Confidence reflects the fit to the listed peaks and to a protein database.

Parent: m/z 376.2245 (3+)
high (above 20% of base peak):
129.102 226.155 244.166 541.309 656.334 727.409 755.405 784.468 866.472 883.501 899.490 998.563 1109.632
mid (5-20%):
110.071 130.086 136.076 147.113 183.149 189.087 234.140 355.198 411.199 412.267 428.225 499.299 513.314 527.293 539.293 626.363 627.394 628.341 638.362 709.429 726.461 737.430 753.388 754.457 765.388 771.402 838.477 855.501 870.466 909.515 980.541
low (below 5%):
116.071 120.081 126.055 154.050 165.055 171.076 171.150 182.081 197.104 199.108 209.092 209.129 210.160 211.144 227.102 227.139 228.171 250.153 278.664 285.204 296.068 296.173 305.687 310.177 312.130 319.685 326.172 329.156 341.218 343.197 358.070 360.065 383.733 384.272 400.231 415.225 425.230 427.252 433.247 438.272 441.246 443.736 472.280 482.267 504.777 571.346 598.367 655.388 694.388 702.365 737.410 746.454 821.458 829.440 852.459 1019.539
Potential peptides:
* KVDGRVVEPK - firm, 99%
Modified residues: none | Chemical formula: C49H87N15O15 | Precursor error: +0.9 ppm | Matched intensity: 51% | Cleavages seen: 8 of 9 | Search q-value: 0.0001 | Observed mass: 1125.652 Da | Residues whose order the peaks leave open: G4-R5
Interpreted peaks:
mz,ion
129.102,y1-H2O
130.086,y1-NH3
147.113,y1
210.160,b2-H2O
211.144,b2-NH3
226.155,y2-H2O
227.139,y2-NH3
228.171,b2
244.166,y2
278.664,b5^2
319.685,b6-NH3^2
326.172,b3-NH3
329.156,DGR internal
343.197,b3
355.198,y3-H2O
383.733,y7-H2O^2
412.267,GRVV internal
428.225,VDGR internal
433.247,b8-H2O^2
441.246,y8-H2O^2
472.280,y4
482.267,b9-NH3^2
539.293,b5-NH3
571.346,y5
627.394,a6
638.362,b6-NH3
655.388,b6
709.429,y6-H2O
726.461,a7
737.430,b7-NH3
754.457,b7
784.468,y7
855.501,a8
866.472,b8-NH3
883.501,b8
899.490,y8
998.563,y9

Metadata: Derived from Homo sapiens. Sample details: material: primary tumor tissue (sigmoid colon); clinical group: colon adenocarcinoma; extract: HLA class I peptides (W6/32 immunoprecipitation). Take into account that no protease digestion was applied to these peptides. The peptides were measured on Orbitrap Ascend.